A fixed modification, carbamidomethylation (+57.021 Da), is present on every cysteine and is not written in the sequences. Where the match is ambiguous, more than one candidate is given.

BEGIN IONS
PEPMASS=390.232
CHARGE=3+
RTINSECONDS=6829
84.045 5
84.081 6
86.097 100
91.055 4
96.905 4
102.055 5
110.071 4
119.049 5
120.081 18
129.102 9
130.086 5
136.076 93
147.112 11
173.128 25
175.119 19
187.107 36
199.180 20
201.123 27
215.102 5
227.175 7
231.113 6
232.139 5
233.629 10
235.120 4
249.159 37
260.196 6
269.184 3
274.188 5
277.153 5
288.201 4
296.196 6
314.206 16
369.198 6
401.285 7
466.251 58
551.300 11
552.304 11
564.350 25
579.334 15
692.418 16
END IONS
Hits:
* YLSLIIPHGR [99%]
Mods: none
Elemental formula: C55H89N15O13
Bond coverage: 7 of 9
Measured neutral mass: 1167.674 Da
Assignments: 86.097 imm(L/I); 110.071 imm(H); 136.076 imm(Y); 173.128 int. LS-CO; 175.119 y1; 199.180 int. LI-CO; 201.123 int. LS; 227.175 int. LI; 232.139 y2; 233.629 y4(2+); 235.120 int. PH; 249.159 a2; 277.153 b2; 296.196 int. LSL-H2O; 314.206 int. LSL; 369.198 y3; 466.251 y4; 579.334 y5; 692.418 y6

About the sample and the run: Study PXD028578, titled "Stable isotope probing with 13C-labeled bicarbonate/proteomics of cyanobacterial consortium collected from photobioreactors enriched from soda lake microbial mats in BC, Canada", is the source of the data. The sample: organism: cyanobacterial consortium (Candidatus Phormidium alkaliphilum with heterotrophic bacteria); material: cell pellet; treatment: 13C-bicarbonate (2% 13C); setting: stirred photobioreactor, 16:8 h light:dark. Proteins were digested with trypsin. Spectra from Q Exactive, fragmentation method HCD.